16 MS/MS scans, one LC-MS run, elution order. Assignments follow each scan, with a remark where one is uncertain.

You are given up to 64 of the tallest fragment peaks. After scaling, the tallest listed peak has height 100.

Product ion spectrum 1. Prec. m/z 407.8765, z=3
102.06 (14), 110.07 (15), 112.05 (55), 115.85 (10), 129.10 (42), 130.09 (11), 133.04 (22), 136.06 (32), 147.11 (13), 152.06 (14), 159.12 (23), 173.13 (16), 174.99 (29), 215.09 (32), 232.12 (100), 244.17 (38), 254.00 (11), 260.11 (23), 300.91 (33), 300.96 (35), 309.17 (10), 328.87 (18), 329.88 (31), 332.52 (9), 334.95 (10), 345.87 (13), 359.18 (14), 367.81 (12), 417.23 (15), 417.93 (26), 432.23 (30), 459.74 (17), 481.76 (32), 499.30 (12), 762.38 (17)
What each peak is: y1 +K at 147.11, y2 +P at 244.17, y6 at 762.38, y7 2+ +T at 432.23, y8 2+ +V at 481.76, b2 +C(cam)V at 260.11, b3 +V at 359.18, y1-H2O at 129.10, y1-NH3 at 130.09, a1 at 133.04, a2 at 232.12, imm(E) at 102.06
Likeliest peptide: C(cam)VVTNEM(ox)KPK - near certain, 99%
Error: +15.0 ppm | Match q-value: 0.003

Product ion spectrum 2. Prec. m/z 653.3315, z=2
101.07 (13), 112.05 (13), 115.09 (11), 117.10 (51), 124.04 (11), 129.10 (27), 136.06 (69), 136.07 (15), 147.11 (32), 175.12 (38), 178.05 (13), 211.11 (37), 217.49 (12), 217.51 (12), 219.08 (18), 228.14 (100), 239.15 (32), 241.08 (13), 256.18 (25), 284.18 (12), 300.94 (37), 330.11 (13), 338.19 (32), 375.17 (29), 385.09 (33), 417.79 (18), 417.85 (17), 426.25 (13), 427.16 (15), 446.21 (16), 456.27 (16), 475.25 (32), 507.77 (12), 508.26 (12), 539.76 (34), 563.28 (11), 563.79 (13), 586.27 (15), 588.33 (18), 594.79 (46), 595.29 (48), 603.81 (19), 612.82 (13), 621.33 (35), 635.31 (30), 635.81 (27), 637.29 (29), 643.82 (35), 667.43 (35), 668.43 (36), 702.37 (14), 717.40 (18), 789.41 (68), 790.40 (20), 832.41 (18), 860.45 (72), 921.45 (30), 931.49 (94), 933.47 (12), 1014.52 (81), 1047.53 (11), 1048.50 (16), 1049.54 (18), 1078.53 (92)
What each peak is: y1 +R at 175.12, y2 +Y at 338.19, y3 +H at 475.25, y4 +L at 588.33, y5 +N at 702.37, y6 +S at 789.41, y7 +A at 860.45, y8 +A at 931.49, y9 +M(ox) at 1078.53, y9 2+ at 539.76, b2 +VQ at 228.14, b3 +M(ox) at 375.17, b4 +A at 446.21, y9-CH4SO at 1014.52, y9-CH4SO 2+ at 507.77, y10-H2O 2+ at 594.79, y10-NH3 2+ at 595.29, b2-NH3 at 211.11, b6-H2O at 586.27, prec-CH4SO 2+ at 621.33, M(ox)A internal at 219.08, imm(Q) at 101.07, imm(Y) at 136.07
Likeliest peptide: VQM(ox)AASNLHYR - near certain, 99%
Error: +14.5 ppm | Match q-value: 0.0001 | Source protein: Cysteine--tRNA ligase (cysS, A0AAW9JV84) | Species: Carnobacterium maltaromaticum

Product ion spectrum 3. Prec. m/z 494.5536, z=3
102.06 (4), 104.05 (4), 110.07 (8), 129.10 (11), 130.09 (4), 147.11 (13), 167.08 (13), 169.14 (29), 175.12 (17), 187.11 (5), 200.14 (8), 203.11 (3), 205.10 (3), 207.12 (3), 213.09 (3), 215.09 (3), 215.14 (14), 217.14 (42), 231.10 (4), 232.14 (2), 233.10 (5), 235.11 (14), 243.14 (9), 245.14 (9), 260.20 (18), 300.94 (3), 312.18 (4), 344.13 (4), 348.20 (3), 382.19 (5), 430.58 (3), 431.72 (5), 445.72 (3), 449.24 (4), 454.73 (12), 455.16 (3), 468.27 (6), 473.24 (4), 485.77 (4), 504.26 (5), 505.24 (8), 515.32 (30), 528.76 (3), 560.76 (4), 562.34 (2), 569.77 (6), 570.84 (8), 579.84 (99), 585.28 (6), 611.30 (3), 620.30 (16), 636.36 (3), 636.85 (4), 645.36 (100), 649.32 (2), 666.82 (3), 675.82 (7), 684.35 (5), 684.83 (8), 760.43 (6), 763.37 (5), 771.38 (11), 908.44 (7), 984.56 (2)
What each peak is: y1 +R at 175.12, y2 +H at 312.18, y3 +H at 449.24, y5 +AE at 649.32, y6 +N at 763.37, y6 2+ at 382.19, y7 2+ +V at 431.72, y8 2+ +M(ox) at 505.24, b3 +(pyro)-QMT at 344.13, y8-CH4SO 2+ at 473.24, y9-H2O 2+ at 560.76, b4-H2O at 455.16, a2 at 215.09, imm(E) at 102.06, imm(M) at 104.05, imm(H) at 110.07
Likeliest peptide: (pyro)-QMTEM(ox)VNAEHHR - very likely, 90%
Error: +13.6 ppm | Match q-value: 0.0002 | Source protein: DAK2 domain-containing protein (RAK27_17205, A0AAW9K3M9) | Species: Carnobacterium maltaromaticum

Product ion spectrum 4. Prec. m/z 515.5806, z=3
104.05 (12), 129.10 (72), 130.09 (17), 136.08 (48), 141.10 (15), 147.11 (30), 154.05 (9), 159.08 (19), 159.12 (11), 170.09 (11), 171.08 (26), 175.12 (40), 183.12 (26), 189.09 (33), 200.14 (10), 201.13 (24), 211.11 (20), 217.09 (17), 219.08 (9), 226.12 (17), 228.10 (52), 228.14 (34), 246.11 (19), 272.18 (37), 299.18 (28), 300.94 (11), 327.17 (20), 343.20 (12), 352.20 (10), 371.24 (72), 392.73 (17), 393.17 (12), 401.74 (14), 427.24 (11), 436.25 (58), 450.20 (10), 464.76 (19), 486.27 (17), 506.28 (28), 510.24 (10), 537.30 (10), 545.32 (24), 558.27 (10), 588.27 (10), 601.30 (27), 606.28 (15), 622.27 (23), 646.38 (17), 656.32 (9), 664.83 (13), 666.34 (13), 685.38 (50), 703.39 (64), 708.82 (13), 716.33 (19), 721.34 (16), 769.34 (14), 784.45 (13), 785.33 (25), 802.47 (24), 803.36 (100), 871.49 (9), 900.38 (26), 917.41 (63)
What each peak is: y1 +K at 147.11, y4 +MMK at 537.30, y5 +E at 666.34, y10 2+ at 664.83, b2 +SE at 217.09, b5 +NKE at 588.27, y1-H2O at 129.10, y1-NH3 at 130.09, y10-NH3 2+ at 656.32, a2 at 189.09, imm(M) at 104.05, imm(Y) at 136.08
Likeliest peptide: SENKEYQEMMKK - very likely, 90%
Error: +12.2 ppm | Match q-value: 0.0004 | Source protein: Extracellular electron transfer flavoprotein PplA (pplA, A0AAW9K6Z1) | Species: Carnobacterium maltaromaticum
Probably mixed in: INSDDDPVR, 2+, precursor 515.75. Ions: y1 at 175.12, b2 at 228.14, y3 at 371.24, y4 at 486.27, y5 at 601.30, y6 at 716.33, y7 at 803.36, y8 at 917.41

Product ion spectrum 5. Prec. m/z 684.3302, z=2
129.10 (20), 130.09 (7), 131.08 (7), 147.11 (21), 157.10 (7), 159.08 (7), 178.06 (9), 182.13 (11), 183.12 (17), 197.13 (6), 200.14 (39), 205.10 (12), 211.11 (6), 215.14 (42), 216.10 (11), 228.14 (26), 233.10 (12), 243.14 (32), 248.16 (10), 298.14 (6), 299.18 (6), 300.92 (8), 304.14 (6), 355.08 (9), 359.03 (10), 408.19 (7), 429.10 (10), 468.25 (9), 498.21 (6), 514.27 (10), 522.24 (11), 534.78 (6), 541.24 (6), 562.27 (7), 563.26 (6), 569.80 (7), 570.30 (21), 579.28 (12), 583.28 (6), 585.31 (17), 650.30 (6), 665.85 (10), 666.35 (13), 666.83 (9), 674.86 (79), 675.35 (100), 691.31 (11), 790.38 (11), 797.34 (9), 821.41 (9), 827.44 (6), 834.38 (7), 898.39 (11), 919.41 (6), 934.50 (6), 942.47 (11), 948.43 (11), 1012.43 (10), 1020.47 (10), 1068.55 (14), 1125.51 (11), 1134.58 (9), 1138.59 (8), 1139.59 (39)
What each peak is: y1 +K at 147.11, y3 +NM(ox) at 408.19, y4 +N at 522.24, y5 +Q at 650.30, y6 +M(ox) at 797.34, y7 +T at 898.39, y8 +N at 1012.43, y9 +L at 1125.51, y9 2+ at 563.26, b2 +EI at 243.14, y1-H2O at 129.10, y1-NH3 at 130.09, y7-CH4SO at 834.38, y8-CH4SO at 948.43, y8-NH3 2+ at 498.21, a2 at 215.14
Likeliest peptide: EILNTM(ox)QNNM(ox)K - near certain, 99%
Error: +17.4 ppm | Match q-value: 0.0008 | Source protein: LCP family protein (RAK27_08150, A0AAW9K4K3) | Species: Carnobacterium maltaromaticum
Probably mixed in: QVAGGELKDGTYK, 2+, precursor 683.36. Ions: b2 at 228.14, b3 at 299.18, y4 at 468.25, y5 at 583.28, y11 at 1138.59

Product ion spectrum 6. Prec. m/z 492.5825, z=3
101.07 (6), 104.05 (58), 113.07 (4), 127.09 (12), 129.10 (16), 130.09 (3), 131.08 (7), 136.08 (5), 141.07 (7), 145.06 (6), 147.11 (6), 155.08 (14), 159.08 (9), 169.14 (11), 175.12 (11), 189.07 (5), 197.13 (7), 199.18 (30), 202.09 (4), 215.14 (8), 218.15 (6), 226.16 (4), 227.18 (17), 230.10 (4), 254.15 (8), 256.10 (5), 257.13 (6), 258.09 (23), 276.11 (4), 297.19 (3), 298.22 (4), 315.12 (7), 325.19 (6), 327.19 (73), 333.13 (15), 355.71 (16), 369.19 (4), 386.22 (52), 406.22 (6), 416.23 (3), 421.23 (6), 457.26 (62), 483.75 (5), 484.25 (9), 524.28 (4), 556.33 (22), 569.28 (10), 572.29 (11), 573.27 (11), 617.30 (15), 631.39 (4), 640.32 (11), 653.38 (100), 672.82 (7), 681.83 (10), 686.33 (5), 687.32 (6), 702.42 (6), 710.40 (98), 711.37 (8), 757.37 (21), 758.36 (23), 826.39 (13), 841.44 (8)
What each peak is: y1 +R at 175.12, y6 2+ at 416.23, y10 2+ at 617.30, y11 2+ +E at 681.83, y11-H2O 2+ at 672.82, a2 at 215.14, imm(Y) at 136.08
Likeliest peptide: IEGETDHDYLKR - likely, 65%

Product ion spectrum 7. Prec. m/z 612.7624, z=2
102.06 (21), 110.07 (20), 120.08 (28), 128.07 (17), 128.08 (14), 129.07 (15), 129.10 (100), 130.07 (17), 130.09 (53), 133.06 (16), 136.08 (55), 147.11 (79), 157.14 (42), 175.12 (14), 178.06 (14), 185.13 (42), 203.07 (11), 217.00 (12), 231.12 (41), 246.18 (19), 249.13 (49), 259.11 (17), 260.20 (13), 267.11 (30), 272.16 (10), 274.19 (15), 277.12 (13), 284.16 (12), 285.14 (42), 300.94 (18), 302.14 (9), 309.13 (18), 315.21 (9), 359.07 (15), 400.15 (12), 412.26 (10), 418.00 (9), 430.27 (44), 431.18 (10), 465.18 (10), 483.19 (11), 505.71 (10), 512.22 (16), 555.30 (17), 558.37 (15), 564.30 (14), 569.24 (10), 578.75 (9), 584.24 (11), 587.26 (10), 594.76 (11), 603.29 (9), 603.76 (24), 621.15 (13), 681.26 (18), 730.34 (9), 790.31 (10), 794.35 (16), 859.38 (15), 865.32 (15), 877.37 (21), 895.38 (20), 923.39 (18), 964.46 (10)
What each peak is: y1 +R at 175.12, y5 at 681.26, y6 +I at 794.35, y7 +E at 923.39, y9 2+ +DV at 569.24, b2 +SD at 203.07, b3 +V at 302.14, b4 +E at 431.18, prec-H2O 2+ at 603.76, imm(E) at 102.06
Likeliest peptide: SDVEIDM(ox)EDR - very likely, 90%
Error: +10.3 ppm | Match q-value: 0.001 | Source protein: D-alanine aminotransferase (dat, A0AAW9K5R7) | Species: Carnobacterium maltaromaticum

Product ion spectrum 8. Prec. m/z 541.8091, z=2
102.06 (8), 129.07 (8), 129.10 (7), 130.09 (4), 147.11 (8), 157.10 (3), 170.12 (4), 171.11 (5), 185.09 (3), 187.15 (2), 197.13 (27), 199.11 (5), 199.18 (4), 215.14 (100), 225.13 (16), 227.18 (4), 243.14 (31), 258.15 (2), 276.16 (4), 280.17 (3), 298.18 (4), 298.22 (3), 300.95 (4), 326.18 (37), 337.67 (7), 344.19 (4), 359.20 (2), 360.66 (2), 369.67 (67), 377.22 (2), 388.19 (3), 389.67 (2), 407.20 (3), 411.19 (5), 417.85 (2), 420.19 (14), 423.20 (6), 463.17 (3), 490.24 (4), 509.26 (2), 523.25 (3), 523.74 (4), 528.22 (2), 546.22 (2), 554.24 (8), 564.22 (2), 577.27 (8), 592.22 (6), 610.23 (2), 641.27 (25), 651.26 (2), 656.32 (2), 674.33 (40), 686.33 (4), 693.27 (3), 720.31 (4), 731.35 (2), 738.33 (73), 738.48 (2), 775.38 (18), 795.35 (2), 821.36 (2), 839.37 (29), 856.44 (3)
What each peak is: y6 at 686.33, y8 +AV at 856.44, b2 +LL at 227.18, b3 +A at 298.22, a2 at 199.18
Likeliest peptide: LLAVATDSHR - very likely, 85%
Error: +14.4 ppm | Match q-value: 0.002

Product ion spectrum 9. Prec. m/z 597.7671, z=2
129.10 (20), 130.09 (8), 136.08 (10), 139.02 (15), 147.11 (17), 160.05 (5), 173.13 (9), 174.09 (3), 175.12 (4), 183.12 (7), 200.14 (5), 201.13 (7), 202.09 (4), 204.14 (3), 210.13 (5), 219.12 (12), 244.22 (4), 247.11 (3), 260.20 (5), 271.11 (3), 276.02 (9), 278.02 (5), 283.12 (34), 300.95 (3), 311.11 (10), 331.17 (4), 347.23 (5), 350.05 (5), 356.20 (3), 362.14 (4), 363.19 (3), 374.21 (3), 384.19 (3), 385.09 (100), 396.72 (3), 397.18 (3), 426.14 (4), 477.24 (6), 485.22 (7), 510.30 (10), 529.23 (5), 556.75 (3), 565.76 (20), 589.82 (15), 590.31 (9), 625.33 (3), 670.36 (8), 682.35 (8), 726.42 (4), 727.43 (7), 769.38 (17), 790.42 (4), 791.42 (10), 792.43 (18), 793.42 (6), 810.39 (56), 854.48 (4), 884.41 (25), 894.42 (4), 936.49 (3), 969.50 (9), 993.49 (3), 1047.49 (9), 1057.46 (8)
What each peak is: y1 +K at 147.11, y2 +I at 260.20, y3 +S at 347.23, y4 +Y at 510.30, y5 +D at 625.33, y6 +G at 682.35, y7 +S at 769.38, y8 +D at 884.41, y9 +Y at 1047.49, b2 +M(ox)Y at 311.11, b3 +D at 426.14, y1-H2O at 129.10, y1-NH3 at 130.09, b2-CH4SO at 247.11, b3-CH4SO at 362.14, a2 at 283.12, prec-CH4SO 2+ at 565.76, imm(Y) at 136.08
Likeliest peptide: M(ox)YDSGDYSIK - very likely, 90%
Error: +23.9 ppm | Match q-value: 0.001

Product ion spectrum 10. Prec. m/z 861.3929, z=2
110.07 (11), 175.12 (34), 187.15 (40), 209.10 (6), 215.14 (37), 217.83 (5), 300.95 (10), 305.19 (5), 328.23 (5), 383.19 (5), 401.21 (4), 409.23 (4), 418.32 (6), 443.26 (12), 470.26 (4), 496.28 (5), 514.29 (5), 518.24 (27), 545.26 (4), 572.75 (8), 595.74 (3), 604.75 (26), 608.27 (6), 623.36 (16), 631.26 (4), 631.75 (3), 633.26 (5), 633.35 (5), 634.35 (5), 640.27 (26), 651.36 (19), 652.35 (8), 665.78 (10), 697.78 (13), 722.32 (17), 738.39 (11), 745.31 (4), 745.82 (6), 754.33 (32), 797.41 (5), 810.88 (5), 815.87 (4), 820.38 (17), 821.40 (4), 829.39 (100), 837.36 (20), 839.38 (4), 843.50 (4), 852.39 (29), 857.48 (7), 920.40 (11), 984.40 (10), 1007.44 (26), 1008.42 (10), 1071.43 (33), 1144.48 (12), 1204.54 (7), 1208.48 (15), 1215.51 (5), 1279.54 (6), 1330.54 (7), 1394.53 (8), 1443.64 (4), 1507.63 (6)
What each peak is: y1 +R at 175.12, y4 +NND at 518.24, y5 +D at 633.26, y7 +GF at 837.36, y8 +M(ox) at 984.40, y9 +S at 1071.43, y10 +H at 1208.48, y10 2+ at 604.75, y11 +A at 1279.54, y11 2+ at 640.27, y12 +D at 1394.53, y12 2+ at 697.78, y13 +L at 1507.63, y13 2+ at 754.33, y14 2+ +I at 810.88, b2 +TI at 215.14, b3 +L at 328.23, b4 +D at 443.26, b5 +A at 514.29, b6 +H at 651.36, b7 +S at 738.39, b10 2+ +M(ox)GF at 545.26, b11 +D at 1204.54, y8-CH4SO at 920.40, y9-CH4SO at 1007.44, y10-CH4SO 2+ at 572.75, y10-H2O 2+ at 595.74, y11-CH4SO 2+ at 608.27, y11-H2O 2+ at 631.26, y11-NH3 2+ at 631.75, y12-CH4SO 2+ at 665.78, y13-CH4SO at 1443.64, y13-CH4SO 2+ at 722.32, y13-H2O 2+ at 745.31, y13-NH3 2+ at 745.82, b5-H2O at 496.28, b6-H2O at 633.35, a2 at 187.15, a6 at 623.36, prec-CH4SO 2+ at 829.39, prec-H2O 2+ at 852.39, AH internal at 209.10, imm(H) at 110.07
Likeliest peptide: TILDAHSM(ox)GFDNNDR - near certain, 99%
Error: +13.8 ppm | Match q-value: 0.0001 | Source protein: Oleate hydratase (RAK27_11635, A0AAW9K542) | Species: Carnobacterium maltaromaticum

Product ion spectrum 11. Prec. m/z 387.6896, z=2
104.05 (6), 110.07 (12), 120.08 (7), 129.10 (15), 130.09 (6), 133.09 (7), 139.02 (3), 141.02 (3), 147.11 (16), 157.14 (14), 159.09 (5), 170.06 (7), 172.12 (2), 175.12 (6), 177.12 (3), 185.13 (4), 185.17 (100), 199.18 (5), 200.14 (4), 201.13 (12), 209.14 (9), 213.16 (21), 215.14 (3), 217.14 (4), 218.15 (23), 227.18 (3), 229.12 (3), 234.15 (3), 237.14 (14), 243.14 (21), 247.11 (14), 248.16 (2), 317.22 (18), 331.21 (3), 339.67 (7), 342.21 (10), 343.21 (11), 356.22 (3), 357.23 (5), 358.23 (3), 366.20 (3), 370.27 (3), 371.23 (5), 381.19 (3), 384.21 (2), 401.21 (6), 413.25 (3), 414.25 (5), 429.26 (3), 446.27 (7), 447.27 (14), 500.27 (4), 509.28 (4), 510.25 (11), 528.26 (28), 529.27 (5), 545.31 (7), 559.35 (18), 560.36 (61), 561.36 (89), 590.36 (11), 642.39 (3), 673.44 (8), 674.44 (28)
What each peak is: y2 +PM at 247.11, b2 +HV at 237.14, b3 +F at 384.21, b5 +SG at 528.26, b3-H2O at 366.20, b5-H2O at 510.25, a2 at 209.14, imm(M) at 104.05, imm(H) at 110.07, imm(F) at 120.08
Likeliest peptide: HVFSGPM - toss-up, 55%

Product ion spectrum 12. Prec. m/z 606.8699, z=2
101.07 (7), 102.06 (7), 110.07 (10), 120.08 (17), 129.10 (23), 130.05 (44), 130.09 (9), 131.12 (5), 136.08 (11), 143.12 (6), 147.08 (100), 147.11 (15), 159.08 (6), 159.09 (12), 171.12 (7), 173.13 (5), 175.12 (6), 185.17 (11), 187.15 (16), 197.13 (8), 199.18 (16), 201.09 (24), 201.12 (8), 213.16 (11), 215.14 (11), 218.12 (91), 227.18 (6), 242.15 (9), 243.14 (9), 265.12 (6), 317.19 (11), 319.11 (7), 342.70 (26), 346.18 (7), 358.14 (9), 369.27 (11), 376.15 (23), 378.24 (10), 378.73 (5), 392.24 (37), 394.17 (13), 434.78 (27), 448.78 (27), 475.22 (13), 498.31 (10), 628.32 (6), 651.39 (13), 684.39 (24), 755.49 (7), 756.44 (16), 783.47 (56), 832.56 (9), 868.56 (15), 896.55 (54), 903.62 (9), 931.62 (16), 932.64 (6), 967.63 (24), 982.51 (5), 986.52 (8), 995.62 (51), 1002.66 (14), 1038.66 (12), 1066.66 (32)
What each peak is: y1 +Q at 147.08, y2 +A at 218.12, y3 +V at 317.19, b2 +VL at 213.16, b3 +R at 369.27, b6 +PAM(ox) at 684.39, b6 2+ at 342.70, b7 +V at 783.47, b7 2+ at 392.24, b8 +I at 896.55, b8 2+ at 448.78, b9 +V at 995.62, b9 2+ at 498.31, b10 +A at 1066.66, y1-NH3 at 130.05, y2-NH3 at 201.09, b8-CH4SO at 832.56, b9-CH4SO at 931.62, b10-CH4SO at 1002.66, a2 at 185.17, a8 at 868.56, a9 at 967.63, a10 at 1038.66, VA-CO internal at 143.12, VA internal at 171.12, imm(Q) at 101.07
Likeliest peptide: VLRPAM(ox)VIVAQ - near certain, 99%
Error: +15.8 ppm | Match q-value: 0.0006 | Source protein: Protein GrpE (grpE, A0AAW9JZN9) | Species: Carnobacterium maltaromaticum

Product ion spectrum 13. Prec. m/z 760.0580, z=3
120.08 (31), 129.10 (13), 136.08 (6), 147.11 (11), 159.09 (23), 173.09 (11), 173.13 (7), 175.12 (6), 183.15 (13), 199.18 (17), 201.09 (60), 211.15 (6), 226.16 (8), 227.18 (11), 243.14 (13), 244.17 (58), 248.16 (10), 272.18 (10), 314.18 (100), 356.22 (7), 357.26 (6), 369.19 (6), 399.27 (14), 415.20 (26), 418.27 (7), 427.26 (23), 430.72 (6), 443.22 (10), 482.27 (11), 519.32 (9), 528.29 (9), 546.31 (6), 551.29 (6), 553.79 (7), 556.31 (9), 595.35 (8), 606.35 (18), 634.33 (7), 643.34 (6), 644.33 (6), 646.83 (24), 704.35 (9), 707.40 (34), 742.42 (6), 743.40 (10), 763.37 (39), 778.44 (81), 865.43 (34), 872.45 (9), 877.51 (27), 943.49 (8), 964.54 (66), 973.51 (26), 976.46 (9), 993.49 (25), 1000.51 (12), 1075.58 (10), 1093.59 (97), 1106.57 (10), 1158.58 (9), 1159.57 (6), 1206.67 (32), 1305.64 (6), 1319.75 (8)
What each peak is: y1 +K at 147.11, y2 +P at 244.17, y3 +I at 357.26, y6 +EQE at 743.40, y7 +E at 872.45, y8 +A at 943.49, y9 +G at 1000.51, y11 +GT at 1158.58, y12 +F at 1305.64, b5 at 634.33, b6 +E at 763.37, b7 2+ +P at 430.72, b8 +I at 973.51, y1-H2O at 129.10, y2-H2O at 226.16, y12-H2O 2+ at 644.33, imm(F) at 120.08, imm(Y) at 136.08
Likeliest peptide: KNDYLEPIFGTGAEEQEIPK - near certain, 99%
Error: +15.6 ppm | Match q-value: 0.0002 | Source protein: Glutamate decarboxylase (RAK27_01765, A0AAW9K1S3) | Species: Carnobacterium maltaromaticum
Probably mixed in: AELIESVATSTGLTK, 2+, precursor 760.42. Ions: b2 at 201.09, y2 at 248.16, b3 at 314.18, y4 at 418.27, b4 at 427.26, y5 at 519.32, b5 at 556.31, y6 at 606.35, b6 at 643.34, y7 at 707.40, y8 at 778.44, y9 at 877.51, y10 at 964.54, y11 at 1093.59, y12 at 1206.67, y13 at 1319.75

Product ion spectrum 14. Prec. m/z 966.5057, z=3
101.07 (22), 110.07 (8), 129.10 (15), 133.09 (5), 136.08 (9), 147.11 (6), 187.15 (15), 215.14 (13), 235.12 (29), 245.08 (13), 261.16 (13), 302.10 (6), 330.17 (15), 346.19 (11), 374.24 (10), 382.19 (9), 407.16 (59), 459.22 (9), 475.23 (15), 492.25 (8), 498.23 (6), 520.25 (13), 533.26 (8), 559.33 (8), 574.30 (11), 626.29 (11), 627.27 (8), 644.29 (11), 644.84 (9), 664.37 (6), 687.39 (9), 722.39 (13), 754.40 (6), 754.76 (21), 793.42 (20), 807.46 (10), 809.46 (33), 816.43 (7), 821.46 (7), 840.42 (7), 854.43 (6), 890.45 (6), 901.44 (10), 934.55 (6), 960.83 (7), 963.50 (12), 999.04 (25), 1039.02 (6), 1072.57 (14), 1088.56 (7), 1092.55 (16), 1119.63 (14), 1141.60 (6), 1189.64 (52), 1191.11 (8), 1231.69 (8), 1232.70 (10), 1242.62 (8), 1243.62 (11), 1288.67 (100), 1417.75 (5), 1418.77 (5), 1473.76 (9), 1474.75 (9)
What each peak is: y1 +K at 147.11, y3 +GG at 261.16, y4 +L at 374.24, y6 +GQ at 559.33, y7 +Y at 722.39, y8 +V at 821.46, y9 +L at 934.55, y11 +GQ at 1119.63, y13 2+ +HA at 664.37, y20 2+ at 999.04, y21 2+ +F at 1072.57, y23 2+ +PH at 1189.64, b3 +YDQ at 407.16, b4 +I at 520.25, b7 +PHF at 901.44, b15 2+ at 854.43, b19 2+ at 1039.02, b20 2+ +V at 1088.56, y1-H2O at 129.10, a4 at 492.25, prec-NH3 3+ at 960.83, PHF internal at 382.19, imm(Q) at 101.07, imm(H) at 110.07, imm(Y) at 136.08
Likeliest peptide: YDQIPHFPVSTVEGHAGQLVYGQLGGK - near certain, 99%
Error: +15.3 ppm | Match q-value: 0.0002 | Source protein: Purine nucleoside phosphorylase (RAK27_17435, A0AAW9K6X1) | Species: Carnobacterium maltaromaticum
Probably mixed in: TLDEGQPVEFEIVEGNR, 2+, precursor 966.48. Ions: b2 at 215.14, b3 at 330.17, y3 at 346.19, b4 at 459.22, y4 at 475.23, y5 at 574.30, b6 at 644.29, y6 at 687.39, y7 at 816.43, b8 at 840.42, y8 at 963.50, y9 at 1092.55, y11 at 1288.67, y13 at 1473.76

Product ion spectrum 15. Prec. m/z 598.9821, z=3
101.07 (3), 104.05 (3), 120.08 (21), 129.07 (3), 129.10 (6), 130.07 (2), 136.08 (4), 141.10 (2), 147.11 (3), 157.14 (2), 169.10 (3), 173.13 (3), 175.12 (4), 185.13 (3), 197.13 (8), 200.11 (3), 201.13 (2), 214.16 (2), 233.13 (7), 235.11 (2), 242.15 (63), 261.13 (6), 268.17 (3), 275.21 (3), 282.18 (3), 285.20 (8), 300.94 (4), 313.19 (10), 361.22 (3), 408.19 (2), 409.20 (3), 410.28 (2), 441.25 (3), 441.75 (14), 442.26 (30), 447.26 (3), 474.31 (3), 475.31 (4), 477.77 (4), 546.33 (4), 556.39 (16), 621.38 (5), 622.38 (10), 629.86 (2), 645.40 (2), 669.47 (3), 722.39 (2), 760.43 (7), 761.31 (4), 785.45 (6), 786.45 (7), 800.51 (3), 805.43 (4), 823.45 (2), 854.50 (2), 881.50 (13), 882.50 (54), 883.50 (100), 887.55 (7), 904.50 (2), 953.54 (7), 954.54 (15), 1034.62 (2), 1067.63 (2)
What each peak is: y1 +K at 147.11, y2 +K at 275.21, y5 +PAI at 556.39, y6 +I at 669.47, y7 +M at 800.51, y8 +S at 887.55, y9 +F at 1034.62, y14 2+ at 760.43, b7 at 761.31, y1-H2O at 129.10, imm(Q) at 101.07, imm(M) at 104.05, imm(F) at 120.08
Likeliest peptide: M(ox)QNGGWAFSMIPAIKK - very likely, 90%
Error: +16.0 ppm | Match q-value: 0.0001

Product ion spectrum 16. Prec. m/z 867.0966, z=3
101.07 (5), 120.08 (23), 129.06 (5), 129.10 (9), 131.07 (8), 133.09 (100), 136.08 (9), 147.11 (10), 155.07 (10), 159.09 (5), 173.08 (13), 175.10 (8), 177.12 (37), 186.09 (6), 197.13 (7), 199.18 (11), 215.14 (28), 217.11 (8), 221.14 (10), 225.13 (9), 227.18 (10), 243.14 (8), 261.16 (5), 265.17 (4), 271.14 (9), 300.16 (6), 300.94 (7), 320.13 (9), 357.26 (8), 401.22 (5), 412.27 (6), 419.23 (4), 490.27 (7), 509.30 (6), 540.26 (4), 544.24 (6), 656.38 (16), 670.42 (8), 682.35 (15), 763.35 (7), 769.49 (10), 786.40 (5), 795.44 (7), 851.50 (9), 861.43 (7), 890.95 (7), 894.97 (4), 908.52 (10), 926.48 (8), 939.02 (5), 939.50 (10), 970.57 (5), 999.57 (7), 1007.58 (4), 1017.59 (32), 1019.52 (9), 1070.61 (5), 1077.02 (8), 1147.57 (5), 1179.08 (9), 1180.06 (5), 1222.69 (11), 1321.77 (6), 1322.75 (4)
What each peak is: y1 +K at 147.11, y3 +GG at 261.16, y5 +TQ at 490.27, y10 at 1017.59, y10 2+ at 509.30, y16 2+ at 890.95, y17 2+ +A at 926.48, y18 2+ +W at 1019.52, y19 2+ +D at 1077.02, y21 2+ +GF at 1179.08, b2 +EL at 243.14, b3 +G at 300.16, y1-H2O at 129.10, y10-H2O at 999.57, b2-H2O at 225.13, b5-H2O at 544.24, a2 at 215.14, prec-NH3 3+ at 861.43, GFD internal at 320.13, VPFG internal at 401.22, imm(Q) at 101.07, imm(F) at 120.08, imm(W) at 159.09
Likeliest peptide: ELGFDWADQM(ox)HHVPFGLITQGGK - very likely, 90%
Error: +13.6 ppm | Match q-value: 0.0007 | Source protein: Arginine--tRNA ligase (argS, A0AAW9K761) | Species: Carnobacterium maltaromaticum

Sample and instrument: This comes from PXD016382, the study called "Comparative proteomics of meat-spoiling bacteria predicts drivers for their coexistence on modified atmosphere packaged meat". Experimental condition: material: bacterial cells; medium: meat simulation medium; time: exponential growth phase. Protease used: trypsin. Acquisition details: instrument Q Exactive HF-X, fragmentation HCD.